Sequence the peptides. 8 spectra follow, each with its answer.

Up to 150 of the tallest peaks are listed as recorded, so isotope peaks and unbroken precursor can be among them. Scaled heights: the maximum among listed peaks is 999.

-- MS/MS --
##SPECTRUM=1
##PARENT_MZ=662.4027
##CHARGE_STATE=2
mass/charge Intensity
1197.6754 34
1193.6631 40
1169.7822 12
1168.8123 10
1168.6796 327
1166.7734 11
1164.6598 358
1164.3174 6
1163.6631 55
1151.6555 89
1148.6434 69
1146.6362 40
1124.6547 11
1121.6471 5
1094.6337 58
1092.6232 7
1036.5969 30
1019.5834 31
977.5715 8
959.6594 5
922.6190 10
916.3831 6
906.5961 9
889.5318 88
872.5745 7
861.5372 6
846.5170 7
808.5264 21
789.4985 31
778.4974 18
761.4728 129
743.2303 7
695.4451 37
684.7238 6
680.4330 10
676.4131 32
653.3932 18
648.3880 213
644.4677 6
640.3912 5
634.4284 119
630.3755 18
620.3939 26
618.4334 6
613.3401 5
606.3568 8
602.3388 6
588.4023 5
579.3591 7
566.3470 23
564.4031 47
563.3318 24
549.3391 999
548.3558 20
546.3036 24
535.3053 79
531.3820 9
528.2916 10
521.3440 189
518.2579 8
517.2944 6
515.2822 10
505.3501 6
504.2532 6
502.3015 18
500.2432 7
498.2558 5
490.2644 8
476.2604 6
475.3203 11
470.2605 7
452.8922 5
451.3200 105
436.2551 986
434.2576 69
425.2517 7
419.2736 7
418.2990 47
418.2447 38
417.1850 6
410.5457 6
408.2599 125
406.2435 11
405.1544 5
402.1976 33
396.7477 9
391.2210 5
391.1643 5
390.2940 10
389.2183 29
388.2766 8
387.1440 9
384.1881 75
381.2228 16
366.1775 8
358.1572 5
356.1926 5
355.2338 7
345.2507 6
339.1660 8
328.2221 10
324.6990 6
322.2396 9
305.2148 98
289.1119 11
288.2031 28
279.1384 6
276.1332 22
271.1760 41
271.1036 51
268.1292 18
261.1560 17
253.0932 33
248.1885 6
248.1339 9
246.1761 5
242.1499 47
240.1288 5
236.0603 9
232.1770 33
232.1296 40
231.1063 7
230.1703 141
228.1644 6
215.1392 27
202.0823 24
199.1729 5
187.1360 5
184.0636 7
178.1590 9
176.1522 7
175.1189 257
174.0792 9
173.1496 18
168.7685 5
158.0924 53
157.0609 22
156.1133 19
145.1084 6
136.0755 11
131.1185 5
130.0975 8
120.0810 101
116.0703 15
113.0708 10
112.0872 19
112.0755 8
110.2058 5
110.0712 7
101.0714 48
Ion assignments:
mz,ion
175.1189,y1
288.2031,y2
563.3318,y4
676.4131,y5
789.4985,y6
434.2576,b1
535.3053,b2
648.3880,b3
761.4728,b4
889.5318,b5
1036.5969,b6
158.0924,y1-NH3
271.1760,y2-NH3
418.2447,y3-NH3
546.3036,y4-NH3
517.2944,b2-H2O
630.3755,b3-H2O
620.3939,a3
861.5372,a5
653.3932,precursor-H2O²⁺
328.2221,internal-TLI
355.2338,internal-LIQ
389.2183,internal-IQF
502.3015,internal-LIQF
101.0714,immonium Q
112.0872,immonium R-NH3
120.0810,immonium F
305.2148,intact tag
Top hit: [+304.2071]-ETLIQFLR
ID confidence: secure, 99%
Elemental formula: C55[13C]7H103N13[15N]2O16 | Mass error: +1.9 ppm | Intensity explained: 23% | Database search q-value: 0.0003

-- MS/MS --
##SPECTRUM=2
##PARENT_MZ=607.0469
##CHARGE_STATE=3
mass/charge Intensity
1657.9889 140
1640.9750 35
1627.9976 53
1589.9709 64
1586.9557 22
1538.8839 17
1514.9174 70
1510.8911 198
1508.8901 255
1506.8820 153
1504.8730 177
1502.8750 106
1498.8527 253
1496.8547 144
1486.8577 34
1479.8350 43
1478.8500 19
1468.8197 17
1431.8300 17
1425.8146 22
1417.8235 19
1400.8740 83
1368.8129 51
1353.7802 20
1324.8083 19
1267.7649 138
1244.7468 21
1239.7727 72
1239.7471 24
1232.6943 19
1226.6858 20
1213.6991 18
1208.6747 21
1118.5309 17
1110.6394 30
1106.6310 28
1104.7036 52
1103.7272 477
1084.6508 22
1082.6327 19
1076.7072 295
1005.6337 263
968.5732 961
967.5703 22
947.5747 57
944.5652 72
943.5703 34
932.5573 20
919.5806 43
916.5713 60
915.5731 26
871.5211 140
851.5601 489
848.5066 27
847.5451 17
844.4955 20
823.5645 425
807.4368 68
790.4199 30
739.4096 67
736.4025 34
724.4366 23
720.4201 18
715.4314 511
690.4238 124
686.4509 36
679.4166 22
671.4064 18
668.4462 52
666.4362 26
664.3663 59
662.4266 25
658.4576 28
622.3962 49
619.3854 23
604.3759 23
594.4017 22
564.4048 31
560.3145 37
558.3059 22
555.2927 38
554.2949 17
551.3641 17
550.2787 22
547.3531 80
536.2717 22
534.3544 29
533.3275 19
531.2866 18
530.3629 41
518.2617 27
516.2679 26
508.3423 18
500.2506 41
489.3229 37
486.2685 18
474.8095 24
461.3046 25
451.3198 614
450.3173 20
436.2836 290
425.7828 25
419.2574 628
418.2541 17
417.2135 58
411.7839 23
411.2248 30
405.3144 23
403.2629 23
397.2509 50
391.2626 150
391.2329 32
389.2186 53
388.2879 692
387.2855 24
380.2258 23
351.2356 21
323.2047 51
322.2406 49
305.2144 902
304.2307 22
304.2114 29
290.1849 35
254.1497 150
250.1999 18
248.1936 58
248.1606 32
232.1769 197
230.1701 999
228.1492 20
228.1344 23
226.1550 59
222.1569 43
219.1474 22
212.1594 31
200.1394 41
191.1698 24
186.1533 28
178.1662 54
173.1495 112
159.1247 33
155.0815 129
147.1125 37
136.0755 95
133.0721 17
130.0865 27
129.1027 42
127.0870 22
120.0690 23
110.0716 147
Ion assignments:
mz,ion
451.3198,y1
715.4314,y3
871.5211,y5
968.5732,y6
1400.8740,y7
419.2574,b1
851.5601,b2
474.8095,b3²⁺
1005.6337,b4
1104.7036,b5
1267.7649,b6
1368.8129,b7
534.3544,y2-H2O
391.2626,a1
823.5645,a2
1076.7072,a5
1239.7727,a6
254.1497,internal-PGV
417.2135,internal-PGVY
518.2617,internal-PGVYT
686.4509,internal-K[+304.2071]PGV
136.0755,immonium Y
305.2144,intact tag
Top hit: [+304.2071]-NK[+304.2071]PGVYTK[+304.2071]
ID confidence: secure, 99%
Elemental formula: C65[13C]21H142N14[15N]6O21 | Mass error: +0.2 ppm | Intensity explained: 44% | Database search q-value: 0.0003

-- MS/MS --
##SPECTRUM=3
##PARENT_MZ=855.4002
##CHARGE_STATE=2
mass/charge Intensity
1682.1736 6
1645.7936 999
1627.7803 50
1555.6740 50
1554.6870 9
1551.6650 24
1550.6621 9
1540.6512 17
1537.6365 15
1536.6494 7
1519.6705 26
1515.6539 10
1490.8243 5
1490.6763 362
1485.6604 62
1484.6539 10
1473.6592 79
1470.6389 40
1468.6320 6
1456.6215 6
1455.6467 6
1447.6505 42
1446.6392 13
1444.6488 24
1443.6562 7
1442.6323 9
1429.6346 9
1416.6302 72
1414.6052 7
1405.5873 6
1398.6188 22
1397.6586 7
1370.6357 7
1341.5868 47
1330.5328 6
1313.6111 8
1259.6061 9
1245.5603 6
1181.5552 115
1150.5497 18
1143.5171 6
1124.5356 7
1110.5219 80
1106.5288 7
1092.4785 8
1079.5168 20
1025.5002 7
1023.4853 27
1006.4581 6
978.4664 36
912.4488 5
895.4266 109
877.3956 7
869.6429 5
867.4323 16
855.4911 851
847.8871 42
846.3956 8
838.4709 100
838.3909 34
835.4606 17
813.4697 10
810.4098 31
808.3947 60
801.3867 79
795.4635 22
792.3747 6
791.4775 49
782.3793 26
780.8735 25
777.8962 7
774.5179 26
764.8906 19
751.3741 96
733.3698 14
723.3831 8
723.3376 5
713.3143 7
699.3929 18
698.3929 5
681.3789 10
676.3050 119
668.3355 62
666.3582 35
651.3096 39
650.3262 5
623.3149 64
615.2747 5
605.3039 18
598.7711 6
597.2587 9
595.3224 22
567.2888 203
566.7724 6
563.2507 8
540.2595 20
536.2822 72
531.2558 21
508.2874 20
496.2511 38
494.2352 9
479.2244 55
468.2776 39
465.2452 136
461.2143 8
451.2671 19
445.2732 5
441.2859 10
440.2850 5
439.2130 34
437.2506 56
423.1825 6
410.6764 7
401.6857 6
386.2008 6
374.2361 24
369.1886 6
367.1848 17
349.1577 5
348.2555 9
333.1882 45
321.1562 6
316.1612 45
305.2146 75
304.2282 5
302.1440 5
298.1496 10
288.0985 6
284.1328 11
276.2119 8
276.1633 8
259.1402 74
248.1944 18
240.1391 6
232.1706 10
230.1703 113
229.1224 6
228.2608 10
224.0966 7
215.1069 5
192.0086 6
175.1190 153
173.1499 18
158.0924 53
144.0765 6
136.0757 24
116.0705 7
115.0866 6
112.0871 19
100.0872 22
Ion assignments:
mz,ion
175.1190,y1
276.1633,y2
333.1882,y3
496.2511,y4
567.2888,y5
668.3355,y6
1245.5603,y12
465.2452,b1
536.2822,b2
623.3149,b3
751.3741,b4
895.4266,b6
1143.5171,b8
158.0924,y1-NH3
259.1402,y2-NH3
316.1612,y3-NH3
479.2244,y4-NH3
650.3262,y6-H2O
651.3096,y6-NH3
808.3947,y8-CH4SO
1023.4853,y10-CH4SO
1110.5219,y11-CH4SO
1181.5552,y12-CH4SO
605.3039,b3-H2O
733.3698,b4-H2O
978.4664,b7-CH4SO
1079.5168,b8-CH4SO
1150.5497,b9-CH4SO
1313.6111,b10-CH4SO
1370.6357,b11-CH4SO
1416.6302,b11-H2O
437.2506,a1
508.2874,a2
595.3224,a3
723.3831,a4
867.4323,a6
846.3956,precursor-H2O²⁺
112.0871,immonium R-NH3
136.0757,immonium Y
305.2146,intact tag
Top hit: [+304.2071]-C[+57.0215]ASQSGM[+15.9949]TAYGTR
ID confidence: secure, 99%
Elemental formula: C62[13C]7H113N19[15N]2O25S2 | Mass error: +1.5 ppm | Intensity explained: 32% | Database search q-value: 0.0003

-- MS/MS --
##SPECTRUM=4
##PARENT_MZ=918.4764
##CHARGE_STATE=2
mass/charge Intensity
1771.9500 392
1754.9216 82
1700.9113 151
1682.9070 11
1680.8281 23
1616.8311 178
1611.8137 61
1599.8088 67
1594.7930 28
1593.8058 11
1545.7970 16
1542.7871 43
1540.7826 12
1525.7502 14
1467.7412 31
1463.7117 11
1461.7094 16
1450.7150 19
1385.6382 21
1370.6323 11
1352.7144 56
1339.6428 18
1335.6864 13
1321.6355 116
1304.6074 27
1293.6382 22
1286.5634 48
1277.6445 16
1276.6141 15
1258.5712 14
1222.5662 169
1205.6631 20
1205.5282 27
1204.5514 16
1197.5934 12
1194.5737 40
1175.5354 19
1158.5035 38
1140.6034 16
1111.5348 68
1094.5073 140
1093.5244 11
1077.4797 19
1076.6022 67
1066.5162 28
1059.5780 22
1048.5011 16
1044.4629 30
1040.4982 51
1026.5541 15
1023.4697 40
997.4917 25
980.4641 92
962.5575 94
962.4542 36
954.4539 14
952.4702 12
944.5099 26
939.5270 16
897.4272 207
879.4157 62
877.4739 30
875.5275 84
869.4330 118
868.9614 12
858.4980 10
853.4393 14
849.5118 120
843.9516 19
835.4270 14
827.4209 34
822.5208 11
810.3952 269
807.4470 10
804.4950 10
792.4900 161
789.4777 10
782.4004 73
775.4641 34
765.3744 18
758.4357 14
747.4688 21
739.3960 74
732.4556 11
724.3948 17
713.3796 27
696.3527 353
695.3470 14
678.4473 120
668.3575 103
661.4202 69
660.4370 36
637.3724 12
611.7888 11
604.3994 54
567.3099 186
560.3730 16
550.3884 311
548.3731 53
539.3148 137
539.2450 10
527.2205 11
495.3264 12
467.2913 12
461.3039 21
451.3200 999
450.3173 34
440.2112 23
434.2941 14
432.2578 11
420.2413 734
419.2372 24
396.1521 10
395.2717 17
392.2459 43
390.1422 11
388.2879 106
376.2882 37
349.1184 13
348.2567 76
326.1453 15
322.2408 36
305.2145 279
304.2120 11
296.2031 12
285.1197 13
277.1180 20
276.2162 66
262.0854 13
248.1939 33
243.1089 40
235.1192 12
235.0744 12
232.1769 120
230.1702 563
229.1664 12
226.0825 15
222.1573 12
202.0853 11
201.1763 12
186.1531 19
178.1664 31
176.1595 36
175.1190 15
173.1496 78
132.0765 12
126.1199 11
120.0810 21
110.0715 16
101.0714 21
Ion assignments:
mz,ion
451.3200,y1
550.3884,y2
678.4473,y3
792.4900,y4
939.5270,y5
1026.5541,y6
1140.6034,y7
420.2413,b1
567.3099,b2
696.3527,b3
810.3952,b4
897.4272,b5
1044.4629,b6
1158.5035,b7
1286.5634,b8
1385.6382,b9
434.2941,y1-NH3
660.4370,y3-H2O
661.4202,y3-NH3
775.4641,y4-NH3
875.5275,y5-CH4SO
962.5575,y6-CH4SO
1076.6022,y7-CH4SO
1352.7144,y9-CH4SO
879.4157,b5-H2O
980.4641,b6-CH4SO
1094.5073,b7-CH4SO
1222.5662,b8-CH4SO
1321.6355,b9-CH4SO
392.2459,a1
539.3148,a2
668.3575,a3
782.4004,a4
869.4330,a5
1258.5712,a8
235.0744,internal-SM[+15.9949]
243.1089,internal-NQ
262.0854,internal-M[+15.9949]N
277.1180,internal-FE
349.1184,internal-NSM[+15.9949]
390.1422,internal-M[+15.9949]NQ
101.0714,immonium Q
120.0810,immonium F
305.2145,intact tag
126.1199,reporter ion
Top hit: [+304.2071]-DFENSM[+15.9949]NQVK[+304.2071]
ID confidence: secure, 99%
Elemental formula: C66[13C]14H128N16[15N]4O26S | Mass error: +0.1 ppm | Intensity explained: 58% | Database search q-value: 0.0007

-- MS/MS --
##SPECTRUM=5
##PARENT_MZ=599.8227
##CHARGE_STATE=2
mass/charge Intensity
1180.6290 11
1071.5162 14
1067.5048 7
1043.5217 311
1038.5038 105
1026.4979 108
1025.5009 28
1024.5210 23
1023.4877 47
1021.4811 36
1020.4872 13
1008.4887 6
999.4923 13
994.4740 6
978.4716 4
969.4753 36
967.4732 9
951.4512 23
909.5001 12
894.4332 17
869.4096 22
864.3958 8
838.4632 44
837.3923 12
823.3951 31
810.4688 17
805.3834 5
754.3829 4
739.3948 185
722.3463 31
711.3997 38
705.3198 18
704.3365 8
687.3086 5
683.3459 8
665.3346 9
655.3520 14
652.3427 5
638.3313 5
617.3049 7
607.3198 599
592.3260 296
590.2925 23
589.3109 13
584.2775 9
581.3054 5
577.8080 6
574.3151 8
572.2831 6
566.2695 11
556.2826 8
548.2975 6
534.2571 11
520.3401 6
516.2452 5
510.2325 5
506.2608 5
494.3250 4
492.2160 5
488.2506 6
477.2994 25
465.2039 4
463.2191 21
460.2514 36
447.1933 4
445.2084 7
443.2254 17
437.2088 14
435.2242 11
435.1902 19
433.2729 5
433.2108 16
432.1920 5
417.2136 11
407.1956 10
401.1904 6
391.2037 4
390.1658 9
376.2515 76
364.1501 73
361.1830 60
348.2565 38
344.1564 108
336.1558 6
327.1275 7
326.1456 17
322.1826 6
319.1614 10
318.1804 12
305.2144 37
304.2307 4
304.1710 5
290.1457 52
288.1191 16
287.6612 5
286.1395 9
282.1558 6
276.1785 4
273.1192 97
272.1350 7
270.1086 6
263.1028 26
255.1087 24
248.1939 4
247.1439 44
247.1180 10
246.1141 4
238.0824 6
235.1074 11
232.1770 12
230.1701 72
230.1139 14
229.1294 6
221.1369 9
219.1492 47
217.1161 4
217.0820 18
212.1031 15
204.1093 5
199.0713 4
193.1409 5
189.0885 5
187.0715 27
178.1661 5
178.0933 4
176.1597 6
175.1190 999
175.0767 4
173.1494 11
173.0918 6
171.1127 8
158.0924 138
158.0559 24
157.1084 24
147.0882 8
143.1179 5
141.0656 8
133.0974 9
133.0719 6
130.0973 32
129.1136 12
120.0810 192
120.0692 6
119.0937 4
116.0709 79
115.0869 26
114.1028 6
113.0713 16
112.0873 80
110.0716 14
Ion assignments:
mz,ion
175.1190,y1
290.1457,y2
361.1830,y3
460.2514,y4
607.3198,y5
722.3463,y6
823.3951,y7
376.2515,b1
477.2994,b2
592.3260,b3
739.3948,b4
838.4632,b5
909.5001,b6
1024.5210,b7
157.1084,y1-H2O
158.0924,y1-NH3
272.1350,y2-H2O
273.1192,y2-NH3
344.1564,y3-NH3
443.2254,y4-NH3
589.3109,y5-H2O
590.2925,y5-NH3
704.3365,y6-H2O
705.3198,y6-NH3
805.3834,y7-H2O
574.3151,b3-H2O
348.2565,a1
711.3997,a4
810.4688,a5
143.1179,internal-VA-CO
171.1127,internal-VA
187.0715,internal-AD
189.0885,internal-TD-CO
199.0713,internal-TD-H2O
217.0820,internal-TD
219.1492,internal-FV-CO
235.1074,internal-DF-CO
247.1439,internal-FV
263.1028,internal-DF
286.1395,internal-VAD
318.1804,internal-FVA
364.1501,internal-TDF
433.2108,internal-DFVA
463.2191,internal-TDFV
112.0873,immonium R-NH3
120.0810,immonium F
129.1136,immonium R
305.2144,intact tag
Top hit: [+304.2071]-ATDFVADR
ID confidence: secure, 99%
Elemental formula: C46[13C]7H84N12[15N]2O17 | Mass error: -0.5 ppm | Intensity explained: 69% | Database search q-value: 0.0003

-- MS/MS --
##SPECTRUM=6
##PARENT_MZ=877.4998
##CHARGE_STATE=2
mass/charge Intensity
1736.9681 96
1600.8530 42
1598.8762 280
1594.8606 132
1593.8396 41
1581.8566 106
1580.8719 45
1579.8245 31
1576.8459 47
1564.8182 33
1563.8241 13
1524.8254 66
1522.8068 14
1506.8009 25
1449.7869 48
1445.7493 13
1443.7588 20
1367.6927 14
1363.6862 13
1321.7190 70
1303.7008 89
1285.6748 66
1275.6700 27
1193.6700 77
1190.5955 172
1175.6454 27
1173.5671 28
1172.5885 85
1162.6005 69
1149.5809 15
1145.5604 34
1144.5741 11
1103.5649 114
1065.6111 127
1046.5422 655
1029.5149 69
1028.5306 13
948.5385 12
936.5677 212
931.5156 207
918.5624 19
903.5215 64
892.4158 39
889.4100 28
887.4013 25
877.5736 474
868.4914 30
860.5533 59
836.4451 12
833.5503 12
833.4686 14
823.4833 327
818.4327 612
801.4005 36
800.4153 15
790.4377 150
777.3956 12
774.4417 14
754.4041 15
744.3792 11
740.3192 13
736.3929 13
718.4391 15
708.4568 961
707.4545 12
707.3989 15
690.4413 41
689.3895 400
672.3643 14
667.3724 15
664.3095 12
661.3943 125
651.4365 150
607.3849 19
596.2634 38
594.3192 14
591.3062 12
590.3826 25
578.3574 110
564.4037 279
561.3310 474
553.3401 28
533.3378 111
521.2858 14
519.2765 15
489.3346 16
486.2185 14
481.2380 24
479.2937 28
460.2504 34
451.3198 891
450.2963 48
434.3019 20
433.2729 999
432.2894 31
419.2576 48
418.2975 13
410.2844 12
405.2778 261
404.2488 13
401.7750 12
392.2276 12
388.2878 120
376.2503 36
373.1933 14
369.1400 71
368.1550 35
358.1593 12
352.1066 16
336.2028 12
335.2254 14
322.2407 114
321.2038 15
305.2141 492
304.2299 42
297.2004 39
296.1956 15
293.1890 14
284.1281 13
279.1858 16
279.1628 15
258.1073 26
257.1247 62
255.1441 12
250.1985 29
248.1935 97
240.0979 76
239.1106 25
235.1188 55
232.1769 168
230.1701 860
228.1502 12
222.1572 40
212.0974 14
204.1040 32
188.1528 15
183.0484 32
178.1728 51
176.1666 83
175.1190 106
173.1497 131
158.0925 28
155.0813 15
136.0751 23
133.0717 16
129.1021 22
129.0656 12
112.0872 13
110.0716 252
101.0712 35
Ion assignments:
mz,ion
451.3198,y1
564.4037,y2
651.4365,y3
708.4568,y4
823.4833,y5
936.5677,y6
1065.6111,y7
1193.6700,y8
1321.7190,y9
433.2729,b1
561.3310,b2
689.3895,b3
818.4327,b4
931.5156,b5
1046.5422,b6
1103.5649,b7
1190.5955,b8
690.4413,y4-H2O
918.5624,y6-H2O
672.3643,b3-NH3
800.4153,b4-H2O
801.4005,b4-NH3
1028.5306,b6-H2O
1029.5149,b6-NH3
1172.5885,b8-H2O
1173.5671,b8-NH3
1285.6748,b9-H2O
405.2778,a1
533.3378,a2
661.3943,a3
790.4377,a4
903.5215,a5
1162.6005,a8
868.4914,precursor-H2O²⁺
240.0979,internal-QE-H2O
257.1247,internal-QQ
258.1073,internal-QE
358.1593,internal-ELD
486.2185,internal-QELD
101.0712,immonium Q
305.2141,intact tag
Top hit: [+304.2071]-QQQELDGSLK[+304.2071]
ID confidence: secure, 99%
Elemental formula: C63[13C]14H130N16[15N]4O25 | Mass error: -0.9 ppm | Intensity explained: 61% | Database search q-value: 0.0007

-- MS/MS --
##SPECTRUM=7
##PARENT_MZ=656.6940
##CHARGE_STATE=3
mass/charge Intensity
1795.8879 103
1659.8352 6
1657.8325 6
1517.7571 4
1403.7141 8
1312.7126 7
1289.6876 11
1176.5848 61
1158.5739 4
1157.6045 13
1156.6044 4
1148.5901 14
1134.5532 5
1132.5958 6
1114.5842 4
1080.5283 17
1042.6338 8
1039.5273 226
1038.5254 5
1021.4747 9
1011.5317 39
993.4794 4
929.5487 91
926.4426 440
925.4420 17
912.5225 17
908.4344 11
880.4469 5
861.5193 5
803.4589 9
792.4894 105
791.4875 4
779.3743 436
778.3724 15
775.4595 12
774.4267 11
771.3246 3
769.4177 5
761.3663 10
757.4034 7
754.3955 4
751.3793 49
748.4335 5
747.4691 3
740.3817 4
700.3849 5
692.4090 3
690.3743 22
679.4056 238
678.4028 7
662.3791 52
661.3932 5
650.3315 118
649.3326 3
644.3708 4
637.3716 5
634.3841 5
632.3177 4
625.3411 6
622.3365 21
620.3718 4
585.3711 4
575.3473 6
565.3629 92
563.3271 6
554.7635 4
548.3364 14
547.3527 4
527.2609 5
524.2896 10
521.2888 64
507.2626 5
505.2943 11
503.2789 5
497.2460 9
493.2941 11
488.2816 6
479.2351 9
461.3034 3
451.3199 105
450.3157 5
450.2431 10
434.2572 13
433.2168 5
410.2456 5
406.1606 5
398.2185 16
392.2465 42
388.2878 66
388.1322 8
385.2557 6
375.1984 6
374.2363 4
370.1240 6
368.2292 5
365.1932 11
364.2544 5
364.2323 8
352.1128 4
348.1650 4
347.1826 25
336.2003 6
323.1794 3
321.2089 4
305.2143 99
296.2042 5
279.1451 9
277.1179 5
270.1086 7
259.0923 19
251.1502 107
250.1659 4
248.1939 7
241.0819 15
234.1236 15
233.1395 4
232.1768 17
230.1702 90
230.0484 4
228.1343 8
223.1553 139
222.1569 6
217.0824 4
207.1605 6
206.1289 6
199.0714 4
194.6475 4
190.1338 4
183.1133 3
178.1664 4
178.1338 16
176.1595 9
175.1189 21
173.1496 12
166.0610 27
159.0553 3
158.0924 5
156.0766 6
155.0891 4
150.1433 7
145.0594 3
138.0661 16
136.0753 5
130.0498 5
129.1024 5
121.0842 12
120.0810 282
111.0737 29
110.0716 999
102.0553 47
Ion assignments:
mz,ion
451.3199,y1
565.3629,y2
679.4056,y3
792.4894,y4
929.5487,y5
1042.6338,y6
392.2465,b1
521.2888,b2
650.3315,b3
779.3743,b4
926.4426,b5
1039.5273,b6
1176.5848,b7
1403.7141,b9
1517.7571,b10
547.3527,y2-H2O
548.3364,y2-NH3
661.3932,y3-H2O
662.3791,y3-NH3
775.4595,y4-NH3
912.5225,y5-NH3
503.2789,b2-H2O
632.3177,b3-H2O
761.3663,b4-H2O
908.4344,b5-H2O
1158.5739,b7-H2O
364.2544,a1
493.2941,a2
622.3365,a3
751.3793,a4
1011.5317,a6
1148.5901,a7
223.1553,internal-IH-CO
228.1343,internal-IN
241.0819,internal-EE-H2O
251.1502,internal-IH
259.0923,internal-EE
277.1179,internal-EF
364.2323,internal-IHI
365.1932,internal-HIN
370.1240,internal-EEE-H2O
388.1322,internal-EEE
398.2185,internal-FIH
406.1606,internal-EEF
479.2351,internal-HINN
527.2609,internal-EFIH
102.0553,immonium E
110.0716,immonium H
120.0810,immonium F
305.2143,intact tag
111.0737,immonium H M+1
121.0842,immonium F M+1
Top hit: [+304.2071]-SEEEFIHINNK[+304.2071]
ID confidence: secure, 99%
Elemental formula: C75[13C]14H140N18[15N]4O27 | Mass error: -0.4 ppm | Intensity explained: 81% | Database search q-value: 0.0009

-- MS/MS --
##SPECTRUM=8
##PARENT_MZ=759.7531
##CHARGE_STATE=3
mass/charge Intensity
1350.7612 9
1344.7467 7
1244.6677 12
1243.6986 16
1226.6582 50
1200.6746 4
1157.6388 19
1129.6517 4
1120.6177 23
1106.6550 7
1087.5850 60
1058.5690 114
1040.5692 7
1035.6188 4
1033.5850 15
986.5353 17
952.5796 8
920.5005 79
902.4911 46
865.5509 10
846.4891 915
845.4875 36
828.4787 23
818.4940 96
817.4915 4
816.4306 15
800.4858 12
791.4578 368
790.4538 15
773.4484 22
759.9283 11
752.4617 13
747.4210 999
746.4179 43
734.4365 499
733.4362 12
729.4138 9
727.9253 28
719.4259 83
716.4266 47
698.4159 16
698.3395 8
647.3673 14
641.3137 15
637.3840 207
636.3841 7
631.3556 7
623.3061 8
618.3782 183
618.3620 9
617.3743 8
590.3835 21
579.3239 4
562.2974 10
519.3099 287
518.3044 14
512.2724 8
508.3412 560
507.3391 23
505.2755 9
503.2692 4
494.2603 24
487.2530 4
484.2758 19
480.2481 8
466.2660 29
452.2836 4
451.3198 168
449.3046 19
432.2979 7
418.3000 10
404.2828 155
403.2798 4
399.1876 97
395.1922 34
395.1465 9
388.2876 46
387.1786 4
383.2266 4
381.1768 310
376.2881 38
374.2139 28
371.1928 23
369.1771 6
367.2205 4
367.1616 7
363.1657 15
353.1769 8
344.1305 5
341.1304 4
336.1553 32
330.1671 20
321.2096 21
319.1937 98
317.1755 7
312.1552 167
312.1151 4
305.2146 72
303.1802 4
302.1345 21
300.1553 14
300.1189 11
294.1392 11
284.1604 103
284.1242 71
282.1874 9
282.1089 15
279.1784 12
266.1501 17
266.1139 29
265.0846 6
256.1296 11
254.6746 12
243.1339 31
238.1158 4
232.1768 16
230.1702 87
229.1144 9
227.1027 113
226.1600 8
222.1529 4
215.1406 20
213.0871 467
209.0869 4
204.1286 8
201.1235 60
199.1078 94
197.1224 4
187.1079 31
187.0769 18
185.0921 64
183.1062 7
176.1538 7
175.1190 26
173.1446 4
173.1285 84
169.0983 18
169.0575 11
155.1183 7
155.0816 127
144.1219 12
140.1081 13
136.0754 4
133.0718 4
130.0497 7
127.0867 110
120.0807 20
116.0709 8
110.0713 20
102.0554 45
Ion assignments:
mz,ion
451.3198,y1
508.3412,y2
254.6746,y2²⁺
637.3840,y3
319.1937,y3²⁺
734.4365,y4
791.4578,y5
920.5005,y6
1033.5850,y7
1120.6177,y8
404.2828,b1
519.3099,b2
618.3782,b3
747.4210,b4
846.4891,b5
1058.5690,b7
1157.6388,b8
1244.6677,b9
716.4266,y4-H2O
773.4484,y5-H2O
902.4911,y6-H2O
729.4138,b4-H2O
828.4787,b5-H2O
1226.6582,b9-H2O
376.2881,a1
590.3835,a3
719.4259,a4
818.4940,a5
127.0867,internal-GP-CO
155.0816,internal-GP
169.0983,internal-VS-H2O
173.1285,internal-SL-CO
185.0921,internal-PD-CO
187.1079,internal-VS
199.1078,internal-PE-CO
201.1235,internal-SL
213.0871,internal-PD
215.1406,internal-LE-CO
227.1027,internal-PE
243.1339,internal-LE
266.1139,internal-EGP-H2O
284.1242,internal-EGP
300.1553,internal-LEG
302.1345,internal-DVS
312.1552,internal-VPD
330.1671,internal-SLE
399.1876,internal-PDVS
512.2724,internal-PDVSL
641.3137,internal-PDVSLE
102.0554,immonium E
305.2146,intact tag
Top hit: [+304.2071]-VDVEVPDVSLEGPEGK[+304.2071]
ID confidence: secure, 99%
Elemental formula: C88[13C]14H167N19[15N]4O34 | Mass error: -1.0 ppm | Intensity explained: 80% | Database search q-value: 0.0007

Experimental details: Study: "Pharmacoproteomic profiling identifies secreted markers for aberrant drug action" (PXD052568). The sample is from Homo sapiens. The digestion used trypsin.